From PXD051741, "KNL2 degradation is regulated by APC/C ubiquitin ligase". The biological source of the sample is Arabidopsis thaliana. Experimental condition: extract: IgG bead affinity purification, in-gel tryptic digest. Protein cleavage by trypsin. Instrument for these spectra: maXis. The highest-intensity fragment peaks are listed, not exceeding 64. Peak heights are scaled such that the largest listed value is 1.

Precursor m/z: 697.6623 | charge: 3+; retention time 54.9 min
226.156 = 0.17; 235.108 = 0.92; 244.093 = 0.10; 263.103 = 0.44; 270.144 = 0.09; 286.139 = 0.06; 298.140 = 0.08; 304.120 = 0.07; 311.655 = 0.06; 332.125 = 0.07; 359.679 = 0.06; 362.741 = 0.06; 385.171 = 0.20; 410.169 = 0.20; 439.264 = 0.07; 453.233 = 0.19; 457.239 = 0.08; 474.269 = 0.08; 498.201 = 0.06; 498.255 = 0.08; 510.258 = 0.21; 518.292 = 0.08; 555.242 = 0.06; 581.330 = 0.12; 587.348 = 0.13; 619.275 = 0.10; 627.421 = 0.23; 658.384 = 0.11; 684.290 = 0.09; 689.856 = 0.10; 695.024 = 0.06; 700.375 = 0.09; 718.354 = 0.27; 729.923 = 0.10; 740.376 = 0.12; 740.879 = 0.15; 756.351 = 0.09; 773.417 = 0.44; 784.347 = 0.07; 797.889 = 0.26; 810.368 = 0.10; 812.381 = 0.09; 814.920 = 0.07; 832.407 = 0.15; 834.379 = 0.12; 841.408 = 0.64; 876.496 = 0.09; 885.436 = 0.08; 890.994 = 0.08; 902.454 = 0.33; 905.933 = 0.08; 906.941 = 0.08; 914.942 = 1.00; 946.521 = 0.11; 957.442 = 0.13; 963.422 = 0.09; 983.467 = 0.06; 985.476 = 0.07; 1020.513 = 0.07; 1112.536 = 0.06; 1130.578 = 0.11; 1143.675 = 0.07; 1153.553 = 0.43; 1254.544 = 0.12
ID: DFFSDTPKPVFNGESFEK
Chance of being right: 99%
Alternative assignments: none
PTMs: none | Elemental formula: C97H135N21O31 | Monoisotopic mass: 2089.9633 Da | Explained intensity: 50% | Backbone bonds with an ion: 9 of 17 | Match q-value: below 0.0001 | Measured neutral mass: 2089.965 Da | Residues the ladder does not order: D1-F2, P7-K8, P9-V10, N12-E14, S15-K18
Peaks accounted for:
y4	510.258
y7 +NGE	810.368
y8 +F	957.442
y10 +PV	1153.553
y12++ +PK	689.856
y13++ +T	740.376
y14++ +D	797.889
y15++ +S	841.408
y16++ +F	914.942
b2 +DF	263.103
b3 +F	410.169
y15-H2O++	832.407
y16-H2O++	905.933
a2	235.108
PK internal	226.156
y13++ 13C	740.879
Another precursor seems to contribute: VADPVVSFC[+57.0215]ETVVESSSM[+15.9949]K/3 at m/z 696.33, with b3 286.139, y5 555.242, b6 581.330, y6 684.290, y9 983.467